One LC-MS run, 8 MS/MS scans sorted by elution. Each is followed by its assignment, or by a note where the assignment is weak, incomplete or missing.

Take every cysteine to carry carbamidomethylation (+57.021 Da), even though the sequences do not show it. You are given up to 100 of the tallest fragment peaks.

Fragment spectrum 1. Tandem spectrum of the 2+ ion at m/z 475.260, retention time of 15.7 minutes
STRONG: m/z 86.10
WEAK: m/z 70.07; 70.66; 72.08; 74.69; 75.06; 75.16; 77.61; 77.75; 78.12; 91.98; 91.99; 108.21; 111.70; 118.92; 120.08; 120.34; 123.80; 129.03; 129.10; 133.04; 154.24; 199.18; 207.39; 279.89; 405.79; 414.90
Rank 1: no confident match

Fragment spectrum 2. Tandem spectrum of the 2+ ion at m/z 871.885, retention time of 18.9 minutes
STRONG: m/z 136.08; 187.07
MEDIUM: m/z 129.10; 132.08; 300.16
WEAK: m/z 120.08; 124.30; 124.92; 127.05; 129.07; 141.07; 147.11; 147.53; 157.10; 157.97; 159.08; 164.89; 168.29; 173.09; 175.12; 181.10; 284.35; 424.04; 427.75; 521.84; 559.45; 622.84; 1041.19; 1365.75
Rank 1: no reliable match

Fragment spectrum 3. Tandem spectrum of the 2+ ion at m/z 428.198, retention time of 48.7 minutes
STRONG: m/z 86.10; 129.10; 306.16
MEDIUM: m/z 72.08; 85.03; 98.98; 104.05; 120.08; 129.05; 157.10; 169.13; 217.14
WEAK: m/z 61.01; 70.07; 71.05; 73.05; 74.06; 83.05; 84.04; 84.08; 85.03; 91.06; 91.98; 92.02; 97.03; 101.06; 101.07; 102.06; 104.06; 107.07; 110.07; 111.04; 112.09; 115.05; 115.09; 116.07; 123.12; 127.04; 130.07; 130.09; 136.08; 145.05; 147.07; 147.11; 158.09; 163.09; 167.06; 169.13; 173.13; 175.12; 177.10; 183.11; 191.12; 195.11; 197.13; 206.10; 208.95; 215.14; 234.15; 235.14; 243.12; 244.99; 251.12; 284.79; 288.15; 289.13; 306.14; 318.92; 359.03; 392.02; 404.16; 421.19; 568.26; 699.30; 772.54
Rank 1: no confident match

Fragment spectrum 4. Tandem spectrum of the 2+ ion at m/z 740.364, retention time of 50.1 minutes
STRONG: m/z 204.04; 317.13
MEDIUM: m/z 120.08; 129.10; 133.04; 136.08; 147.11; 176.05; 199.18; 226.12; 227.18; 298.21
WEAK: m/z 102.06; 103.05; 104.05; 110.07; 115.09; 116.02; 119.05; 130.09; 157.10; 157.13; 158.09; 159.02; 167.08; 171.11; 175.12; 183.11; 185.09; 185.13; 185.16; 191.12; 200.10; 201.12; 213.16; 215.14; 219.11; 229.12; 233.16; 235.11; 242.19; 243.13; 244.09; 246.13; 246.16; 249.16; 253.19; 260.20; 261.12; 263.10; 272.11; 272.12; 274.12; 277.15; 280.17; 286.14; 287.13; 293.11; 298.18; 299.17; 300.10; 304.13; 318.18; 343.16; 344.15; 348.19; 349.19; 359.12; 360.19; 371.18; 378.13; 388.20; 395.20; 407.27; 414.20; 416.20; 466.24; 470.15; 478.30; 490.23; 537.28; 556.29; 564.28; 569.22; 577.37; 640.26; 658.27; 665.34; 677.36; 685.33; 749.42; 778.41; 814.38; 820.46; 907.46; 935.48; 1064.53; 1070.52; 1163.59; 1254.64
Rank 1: no confident match
A peptide near this m/z would explain some peaks: LLALYETISQAMK (2+), giving y1+ 147.11, b2+ 227.18, b3+ 298.21, y3+ 349.19, y5+ 564.28, y6+ 677.36, y7+ 778.41, y8+ 907.46, y9+ 1070.52, y11+ 1254.64

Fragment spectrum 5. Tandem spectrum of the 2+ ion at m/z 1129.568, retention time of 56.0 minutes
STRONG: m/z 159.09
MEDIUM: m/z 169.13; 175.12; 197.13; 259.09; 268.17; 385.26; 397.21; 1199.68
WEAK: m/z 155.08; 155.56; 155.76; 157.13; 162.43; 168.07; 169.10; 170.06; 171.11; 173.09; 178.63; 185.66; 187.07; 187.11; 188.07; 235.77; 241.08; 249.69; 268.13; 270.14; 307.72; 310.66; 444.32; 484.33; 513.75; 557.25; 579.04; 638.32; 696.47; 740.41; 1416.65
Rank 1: EEWPVAESMPFGSDIVVPIR, moderate
What each peak is:
imm. W	159.09
internal-PV-CO	169.13
internal-VA	171.11
y1+	175.12
internal-PV	197.13
b2-H2O+	241.08
b2+	259.09
internal-PVA	268.17
y3+	385.26
internal-PVAE	397.21
y4+	484.33
y11+	1199.68

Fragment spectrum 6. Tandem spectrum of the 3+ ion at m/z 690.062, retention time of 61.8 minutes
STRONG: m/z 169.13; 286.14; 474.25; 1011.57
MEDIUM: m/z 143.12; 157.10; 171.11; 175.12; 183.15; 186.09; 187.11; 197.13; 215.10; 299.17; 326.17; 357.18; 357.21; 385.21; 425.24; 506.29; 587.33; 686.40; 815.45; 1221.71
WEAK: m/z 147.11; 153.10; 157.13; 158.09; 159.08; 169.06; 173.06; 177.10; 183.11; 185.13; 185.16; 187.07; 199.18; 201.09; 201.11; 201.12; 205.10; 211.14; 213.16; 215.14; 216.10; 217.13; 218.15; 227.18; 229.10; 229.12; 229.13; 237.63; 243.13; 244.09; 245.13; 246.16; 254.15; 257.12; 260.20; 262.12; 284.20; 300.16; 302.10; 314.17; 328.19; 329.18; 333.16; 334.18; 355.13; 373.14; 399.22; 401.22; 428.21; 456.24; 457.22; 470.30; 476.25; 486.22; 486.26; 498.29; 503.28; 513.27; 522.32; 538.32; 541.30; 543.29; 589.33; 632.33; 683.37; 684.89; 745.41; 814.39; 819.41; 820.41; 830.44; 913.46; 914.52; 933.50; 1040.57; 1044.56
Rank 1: none found
A peptide near this m/z would explain some peaks: IADQISDAVLDAILEQDIK (3+), giving y1+ 147.11, b2+ 185.13, y2+ 260.20, b3+ 300.16, b4+ 428.21, y4+ 503.28, b5+ 541.30, y5+ 632.33, y6+ 745.41, b8+ 814.39, b9+ 913.46, y9+ 1044.56

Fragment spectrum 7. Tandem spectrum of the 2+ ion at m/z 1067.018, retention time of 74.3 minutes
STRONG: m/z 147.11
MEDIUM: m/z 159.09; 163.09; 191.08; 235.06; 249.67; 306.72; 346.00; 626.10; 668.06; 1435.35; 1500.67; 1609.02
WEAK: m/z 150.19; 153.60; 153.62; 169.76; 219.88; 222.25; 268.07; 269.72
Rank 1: unassigned

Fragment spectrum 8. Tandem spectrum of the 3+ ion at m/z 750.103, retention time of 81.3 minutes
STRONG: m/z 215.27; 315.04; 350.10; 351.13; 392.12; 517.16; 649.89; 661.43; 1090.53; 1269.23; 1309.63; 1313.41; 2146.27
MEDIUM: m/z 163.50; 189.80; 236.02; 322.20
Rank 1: no confident match

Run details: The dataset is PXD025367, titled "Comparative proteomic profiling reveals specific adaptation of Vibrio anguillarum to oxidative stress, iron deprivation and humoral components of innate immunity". Taxonomy: Vibrio anguillarum. Cleavage enzyme: trypsin. For these measurements the instrument was Q Exactive and fragmentation was done by HCD.